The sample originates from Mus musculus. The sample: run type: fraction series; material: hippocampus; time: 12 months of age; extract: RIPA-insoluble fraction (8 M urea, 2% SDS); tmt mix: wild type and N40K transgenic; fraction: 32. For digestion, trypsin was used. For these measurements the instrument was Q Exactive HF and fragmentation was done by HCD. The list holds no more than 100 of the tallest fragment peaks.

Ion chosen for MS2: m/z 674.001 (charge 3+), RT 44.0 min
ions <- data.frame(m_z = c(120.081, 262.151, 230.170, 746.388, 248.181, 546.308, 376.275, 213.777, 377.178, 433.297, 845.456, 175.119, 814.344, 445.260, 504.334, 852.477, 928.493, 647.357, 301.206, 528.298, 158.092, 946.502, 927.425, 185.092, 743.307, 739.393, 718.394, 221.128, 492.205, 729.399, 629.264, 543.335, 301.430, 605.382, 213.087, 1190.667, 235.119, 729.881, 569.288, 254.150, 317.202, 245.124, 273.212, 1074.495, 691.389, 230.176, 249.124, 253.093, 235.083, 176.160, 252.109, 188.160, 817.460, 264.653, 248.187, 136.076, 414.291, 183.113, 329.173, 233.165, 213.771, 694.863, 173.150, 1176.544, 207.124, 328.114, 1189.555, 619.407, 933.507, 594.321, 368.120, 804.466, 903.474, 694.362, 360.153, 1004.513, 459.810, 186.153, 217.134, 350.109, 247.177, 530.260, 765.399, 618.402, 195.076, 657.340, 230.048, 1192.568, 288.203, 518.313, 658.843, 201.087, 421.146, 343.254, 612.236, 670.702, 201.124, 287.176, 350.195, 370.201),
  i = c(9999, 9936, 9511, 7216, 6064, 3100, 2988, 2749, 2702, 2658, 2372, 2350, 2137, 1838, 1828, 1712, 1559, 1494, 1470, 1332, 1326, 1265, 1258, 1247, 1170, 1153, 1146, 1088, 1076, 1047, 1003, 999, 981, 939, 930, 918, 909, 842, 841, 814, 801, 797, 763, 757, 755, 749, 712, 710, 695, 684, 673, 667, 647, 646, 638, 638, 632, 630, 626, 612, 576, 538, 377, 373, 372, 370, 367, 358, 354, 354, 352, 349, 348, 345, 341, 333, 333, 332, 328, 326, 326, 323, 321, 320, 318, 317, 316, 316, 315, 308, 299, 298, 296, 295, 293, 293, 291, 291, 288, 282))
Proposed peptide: [TMT6plex]-SQTEAVTFLANHDDSR [0.99]
Modified residues: a TMT 6/10/11-plex tag on the N-terminus
Elemental formula: C82[13C]4H135N24[15N]O31
Share of listed intensity explained: 58%
Bond coverage: 14 of 15
From protein: Polymerase delta-interacting protein 2 (Poldip2, Q91VA6)
Organism: Mus musculus
Fragment annotation:
* 120.081 = immonium F
* 262.151 = y2
* 230.170 = cleaved tag
* 746.388 = b5
* 546.308 = b3
* 377.178 = y3
* 845.456 = b6
* 175.119 = y1
* 814.344 = y7
* 445.260 = b2
* 928.493 = b7-H2O
* 528.298 = b3-H2O
* 158.092 = y1-NH3
* 946.502 = b7
* 927.425 = y8
* 743.307 = y6
* 718.394 = a5
* 221.128 = int TF-CO
* 492.205 = y4
* 629.264 = y5
* 317.202 = b1
* 245.124 = y2-NH3
* 1074.495 = y9
* 249.124 = int TF
* 253.093 = int HD
* 252.109 = int NH
* 817.460 = a6
* 183.113 = int VT-H2O
* 368.120 = int HDD
* 360.153 = y3-NH3
* 657.340 = b4-H2O
* 518.313 = a3
* 201.087 = int EA
* 612.236 = y5-NH3
* 201.124 = int VT